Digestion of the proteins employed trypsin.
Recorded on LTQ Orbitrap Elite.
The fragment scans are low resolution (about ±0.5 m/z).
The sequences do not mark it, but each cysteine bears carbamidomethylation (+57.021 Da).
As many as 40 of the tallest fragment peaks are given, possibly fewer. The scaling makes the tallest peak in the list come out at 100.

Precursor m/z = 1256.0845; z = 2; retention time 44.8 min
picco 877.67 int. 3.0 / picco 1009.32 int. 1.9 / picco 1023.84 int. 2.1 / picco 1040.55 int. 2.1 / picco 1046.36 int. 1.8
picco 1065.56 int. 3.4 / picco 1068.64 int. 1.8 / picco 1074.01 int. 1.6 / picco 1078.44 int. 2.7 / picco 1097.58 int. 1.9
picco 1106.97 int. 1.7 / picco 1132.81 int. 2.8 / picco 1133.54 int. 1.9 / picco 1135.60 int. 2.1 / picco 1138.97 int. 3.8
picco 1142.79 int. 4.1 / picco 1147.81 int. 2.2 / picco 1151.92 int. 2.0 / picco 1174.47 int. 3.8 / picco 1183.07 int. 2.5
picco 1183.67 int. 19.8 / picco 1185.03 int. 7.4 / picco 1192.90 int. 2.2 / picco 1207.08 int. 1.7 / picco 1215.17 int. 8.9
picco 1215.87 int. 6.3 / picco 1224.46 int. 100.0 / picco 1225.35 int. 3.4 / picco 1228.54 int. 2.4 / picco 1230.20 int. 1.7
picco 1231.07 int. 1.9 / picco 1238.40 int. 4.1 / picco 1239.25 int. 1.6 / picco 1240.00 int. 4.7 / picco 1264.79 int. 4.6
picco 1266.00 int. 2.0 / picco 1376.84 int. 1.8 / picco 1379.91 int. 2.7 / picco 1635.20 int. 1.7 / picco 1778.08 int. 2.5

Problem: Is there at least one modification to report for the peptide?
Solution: Yes, the peptide is modified: oxidation on M4.

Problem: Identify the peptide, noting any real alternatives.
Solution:
1. VKEM[Oxidation]TERLEDEEEMNAELTAK (99%)

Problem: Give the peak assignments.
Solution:
- 877.67: y8
- 1132.81: b9
- 1135.60: y10
- 1142.79: y19++
- 1147.81: b19++
- 1264.79: y11
- 1376.84: b11
- 1379.91: y12
- 1778.08: y15

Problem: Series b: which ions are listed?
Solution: b9, b11 and b19.

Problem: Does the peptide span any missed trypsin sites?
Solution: Cleavage was missed after K2 and R7, for a total of 2.

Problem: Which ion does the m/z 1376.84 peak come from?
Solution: m/z 1376.84 is b11: the first 11 residues (VKEMTERLEDE), charge 1+.